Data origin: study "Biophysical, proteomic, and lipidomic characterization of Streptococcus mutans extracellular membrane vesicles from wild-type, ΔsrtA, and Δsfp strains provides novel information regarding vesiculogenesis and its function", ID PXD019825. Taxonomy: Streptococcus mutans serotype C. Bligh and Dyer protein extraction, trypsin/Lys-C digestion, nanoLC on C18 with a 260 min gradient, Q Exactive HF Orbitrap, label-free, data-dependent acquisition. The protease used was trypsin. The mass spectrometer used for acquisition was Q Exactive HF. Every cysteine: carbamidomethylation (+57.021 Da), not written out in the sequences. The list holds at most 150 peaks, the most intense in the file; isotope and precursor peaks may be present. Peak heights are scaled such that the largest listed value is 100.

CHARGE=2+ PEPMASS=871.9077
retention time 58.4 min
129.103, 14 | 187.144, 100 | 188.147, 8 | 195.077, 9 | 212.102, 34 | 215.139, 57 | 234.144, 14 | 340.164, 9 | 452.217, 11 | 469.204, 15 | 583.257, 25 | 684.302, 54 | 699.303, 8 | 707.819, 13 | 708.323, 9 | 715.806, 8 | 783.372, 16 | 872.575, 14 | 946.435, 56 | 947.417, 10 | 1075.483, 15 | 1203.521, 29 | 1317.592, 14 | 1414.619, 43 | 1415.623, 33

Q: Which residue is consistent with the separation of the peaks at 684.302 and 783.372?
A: The spacing of 99.070 matches valine (V), whose residue mass is 99.068.

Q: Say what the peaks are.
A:
m/z 234.144: y2 +SK
m/z 452.217: y4 +SM
m/z 583.257: y5 +M
m/z 684.302: y6 +T
m/z 783.372: y7 +V
m/z 946.435: y8 +Y
m/z 1075.483: y9 +E
m/z 1414.619: y12 +PNQ
m/z 707.819: y12 2+
m/z 215.139: b2 +TL
m/z 129.103: y1-H2O
m/z 699.303: y12-NH3 2+
m/z 187.144: a2
m/z 212.102: int NP
m/z 469.204: int PNQE
m/z 188.147: a2 iso1
m/z 708.323: y12 2+ iso1
m/z 1415.623: y12 iso1

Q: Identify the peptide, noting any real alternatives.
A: TLNPNQEYVTMSMSK
Probability: 99%